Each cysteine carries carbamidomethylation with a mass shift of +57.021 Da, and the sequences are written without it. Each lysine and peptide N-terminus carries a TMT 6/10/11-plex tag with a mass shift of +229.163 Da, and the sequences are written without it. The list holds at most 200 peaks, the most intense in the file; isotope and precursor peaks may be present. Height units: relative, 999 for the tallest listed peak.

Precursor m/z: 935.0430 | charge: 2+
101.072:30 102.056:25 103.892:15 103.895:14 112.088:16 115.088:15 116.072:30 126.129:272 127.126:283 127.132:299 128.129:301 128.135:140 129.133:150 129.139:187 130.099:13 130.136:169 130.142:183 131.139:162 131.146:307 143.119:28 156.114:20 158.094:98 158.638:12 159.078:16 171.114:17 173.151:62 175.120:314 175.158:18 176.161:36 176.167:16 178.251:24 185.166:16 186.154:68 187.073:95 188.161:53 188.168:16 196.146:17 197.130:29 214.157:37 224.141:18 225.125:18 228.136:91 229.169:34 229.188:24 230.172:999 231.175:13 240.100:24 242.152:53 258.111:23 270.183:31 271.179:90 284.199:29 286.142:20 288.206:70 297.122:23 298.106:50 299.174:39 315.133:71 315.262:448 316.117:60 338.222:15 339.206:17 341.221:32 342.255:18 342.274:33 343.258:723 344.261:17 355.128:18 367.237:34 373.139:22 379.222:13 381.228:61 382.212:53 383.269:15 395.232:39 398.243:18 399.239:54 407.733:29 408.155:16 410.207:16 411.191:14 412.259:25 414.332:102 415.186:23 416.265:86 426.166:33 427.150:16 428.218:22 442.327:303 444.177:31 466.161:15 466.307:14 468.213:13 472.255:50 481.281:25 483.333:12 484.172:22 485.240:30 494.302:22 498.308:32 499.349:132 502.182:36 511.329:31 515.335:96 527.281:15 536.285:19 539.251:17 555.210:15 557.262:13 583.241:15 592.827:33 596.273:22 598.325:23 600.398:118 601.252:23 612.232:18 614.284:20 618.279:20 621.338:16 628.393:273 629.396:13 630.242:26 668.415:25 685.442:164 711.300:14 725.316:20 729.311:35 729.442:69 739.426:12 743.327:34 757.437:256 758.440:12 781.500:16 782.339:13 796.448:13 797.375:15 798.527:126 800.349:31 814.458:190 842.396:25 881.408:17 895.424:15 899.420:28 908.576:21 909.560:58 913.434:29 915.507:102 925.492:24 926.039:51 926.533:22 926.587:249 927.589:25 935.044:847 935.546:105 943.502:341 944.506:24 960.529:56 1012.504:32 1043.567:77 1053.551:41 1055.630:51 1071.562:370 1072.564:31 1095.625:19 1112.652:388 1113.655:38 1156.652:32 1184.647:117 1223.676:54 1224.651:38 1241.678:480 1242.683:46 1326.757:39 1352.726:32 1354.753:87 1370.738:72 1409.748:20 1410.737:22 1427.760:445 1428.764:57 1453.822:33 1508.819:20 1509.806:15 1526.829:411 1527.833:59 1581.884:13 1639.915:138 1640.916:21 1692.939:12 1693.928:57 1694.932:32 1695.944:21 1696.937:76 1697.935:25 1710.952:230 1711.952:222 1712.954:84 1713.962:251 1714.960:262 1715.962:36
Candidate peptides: {"LVGEEGEQLGIVQLR": "99%"}
Chemical formula: C79[13C]4H142N21[15N]O26
Calculated mass: 1868.0570 Da
Mass error: +7.7 ppm
Bonds covered: 14 of 14
Source protein: Translation initiation factor IF-3 (infC, B8FZK0)
Residues: 45-59
Order not fixed by the main ion series: none
Annotation: 175.120 is y1 | 288.206 is y2 | 416.265 is y3 | 515.335 is y4 | 685.442 is y6 | 798.527 is y7 | 926.587 is y8 | 1055.630 is y9 | 1112.652 is y10 | 1370.738 is y12 | 1427.760 is y13 | 1526.829 is y14 | 343.258 is b1 | 442.327 is b2 | 499.349 is b3 | 628.393 is b4 | 757.437 is b5 | 814.458 is b6 | 943.502 is b7 | 1071.562 is b8 | 1184.647 is b9 | 1241.678 is b10 | 1354.753 is b11 | 1453.822 is b12 | 1581.884 is b13 | 158.094 is y1-NH3 | 271.179 is y2-NH3 | 399.239 is y3-NH3 | 498.308 is y4-NH3 | 668.415 is y6-NH3 | 781.500 is y7-NH3 | 909.560 is y8-NH3 | 1095.625 is y10-NH3 | 1223.676 is y11-H2O | 1352.726 is y12-H2O | 1409.748 is y13-H2O | 1410.737 is y13-NH3 | 1508.819 is y14-H2O | 739.426 is b5-H2O | 796.448 is b6-H2O | 925.492 is b7-H2O | 1053.551 is b8-H2O | 1224.651 is b10-NH3 | 315.262 is a1 | 414.332 is a2 | 600.398 is a4 | 729.442 is a5 | 915.507 is a7 | 1043.567 is a8 | 1156.652 is a9 | 1326.757 is a11 | 926.039 is precursor-H2O++ | 935.044 is precursor++ | 143.119 is LG-CO internal | 159.078 is GE-CO internal | 171.114 is LG internal | 187.073 is GE internal | 214.157 is QL-CO internal | 228.136 is VQ internal | 240.100 is EQ-H2O internal | 242.152 is QL internal | 258.111 is EQ internal | 270.183 is GIV internal | 284.199 is LGI internal | 286.142 is VGE internal | 297.122 is GEQ-H2O internal | 298.106 is GEE-H2O internal | 299.174 is QLG internal | 315.133 is GEQ internal | 316.117 is GEE internal | 341.221 is IVQ internal | 373.139 is GEEG internal | 383.269 is LGIV internal | 398.243 is GIVQ internal | 412.259 is QLGI internal | 415.186 is VGEE internal | 428.218 is GEQL internal | 444.177 is EGEQ internal | 101.072 is imm. Q | 102.056 is imm. E | 112.088 is imm. R-NH3 | 230.172 is cleaved tag | 126.129 is reporter ion | 127.126 is reporter ion | 127.132 is reporter ion | 128.129 is reporter ion | 128.135 is reporter ion | 129.133 is reporter ion | 129.139 is reporter ion | 130.136 is reporter ion | 130.142 is reporter ion | 131.139 is reporter ion | 131.146 is reporter ion | 231.175 is cleaved tag isotope | 344.261 is b1 isotope | 629.396 is b4 isotope | 758.440 is b5 isotope | 926.533 is precursor-H2O++ isotope | 927.589 is y8 isotope | 935.546 is precursor++ isotope | 944.506 is b7 isotope | 1072.564 is b8 isotope | 1113.655 is y10 isotope | 1242.683 is b10 isotope | 1428.764 is y13 isotope | 1527.833 is y14 isotope

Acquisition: The sample was prepared from Desulfitobacterium hafniense DCB-2. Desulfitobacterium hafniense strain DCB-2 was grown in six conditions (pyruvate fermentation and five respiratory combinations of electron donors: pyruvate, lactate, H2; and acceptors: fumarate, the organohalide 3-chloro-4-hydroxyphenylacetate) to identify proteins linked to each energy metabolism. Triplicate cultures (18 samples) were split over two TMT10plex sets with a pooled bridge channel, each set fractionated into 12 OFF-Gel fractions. Conditions of this sample: strain: DCB-2; material: cells; extract: OFF-Gel peptide fraction; fraction: 01. The proteins had been digested by trypsin. The peptide ions were fragmented by HCD; the mass spectrometer was Orbitrap Fusion Lumos.